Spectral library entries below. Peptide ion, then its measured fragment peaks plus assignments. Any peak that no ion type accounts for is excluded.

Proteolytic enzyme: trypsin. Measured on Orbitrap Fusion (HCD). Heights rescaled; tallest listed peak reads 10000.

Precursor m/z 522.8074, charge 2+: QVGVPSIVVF
• 120.081 7090 <F immonium>
• 166.086 7520 <y1>
• 171.149 1270 <internal-VV-CO>
• 173.128 523 <internal-SI-CO>
• 183.112 472 <internal-SI-H2O>
• 185.092 567 <internal-PS>
• 199.144 1188 <internal-VV>
• 200.139 791 <a2>
• 201.123 620 <internal-SI>
• 228.134 1541 <b2>
• 265.154 7119 <y2>
• 280.165 1404 <internal-PSI-H2O>
• 285.156 1539 <b3>
• 298.176 1842 <internal-PSI>
• 356.229 1013 <a4>
• 366.213 1530 <b4-H2O>
• 367.197 1307 <b4-NH3>
• 384.224 4729 <b4>
• 397.244 3811 <internal-VPSI>
• 496.312 682 <internal-PSIVV>
• 550.298 2061 <b6-H2O>
• 568.308 2230 <b6>
• 653.398 751 <a7>
• 663.381 4536 <b7-H2O>
• 681.392 10000 <b7>
• 752.465 818 <a8>
• 762.450 1920 <b8-H2O>
• 780.460 4275 <b8>
ID confidence: confident